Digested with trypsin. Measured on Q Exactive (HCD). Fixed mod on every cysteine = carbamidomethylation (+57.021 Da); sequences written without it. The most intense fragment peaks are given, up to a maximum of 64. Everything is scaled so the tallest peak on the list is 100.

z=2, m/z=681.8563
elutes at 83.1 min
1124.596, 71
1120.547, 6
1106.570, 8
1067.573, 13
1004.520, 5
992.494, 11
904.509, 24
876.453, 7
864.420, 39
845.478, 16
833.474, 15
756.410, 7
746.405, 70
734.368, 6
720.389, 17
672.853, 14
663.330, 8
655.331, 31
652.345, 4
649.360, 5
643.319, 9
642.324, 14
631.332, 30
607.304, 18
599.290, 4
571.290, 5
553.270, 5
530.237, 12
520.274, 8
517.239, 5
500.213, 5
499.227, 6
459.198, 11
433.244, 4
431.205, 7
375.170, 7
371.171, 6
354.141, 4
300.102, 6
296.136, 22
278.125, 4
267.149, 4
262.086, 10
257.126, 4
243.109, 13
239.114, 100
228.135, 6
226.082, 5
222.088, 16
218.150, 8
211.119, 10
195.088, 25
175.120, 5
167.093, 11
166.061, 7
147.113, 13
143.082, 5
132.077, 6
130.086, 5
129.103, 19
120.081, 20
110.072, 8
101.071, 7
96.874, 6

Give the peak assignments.
- 110.072: H immonium
- 129.103: y1-H2O
- 130.086: y1-NH3
- 147.113: y1
- 167.093: int. HG-CO
- 195.088: int. HG
- 211.119: a2
- 218.150: y2
- 239.114: b2
- 278.125: b3-H2O
- 296.136: b3
- 431.205: a4
- 433.244: y5
- 459.198: b4
- 520.274: y6
- 530.237: b5
- 607.304: y7
- 631.332: y13^2
- 643.319: b6
- 672.853: precursor-H2O^2
- 720.389: y8
- 756.410: b7
- 833.474: y9
- 904.509: y10
- 1067.573: y11
- 1124.596: y12

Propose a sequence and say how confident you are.
THGYALLSSGGTAK, 99%

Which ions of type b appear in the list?
b2, b3, b4, b5, b6 and b7.

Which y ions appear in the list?
y1, y2, y5, y6, y7, y8, y9, y10, y11, y12 and y13.

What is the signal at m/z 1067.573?
The identity of the m/z 1067.573 peak is y11: the last 11 residues (YALLSSGGTAK), charge 1+.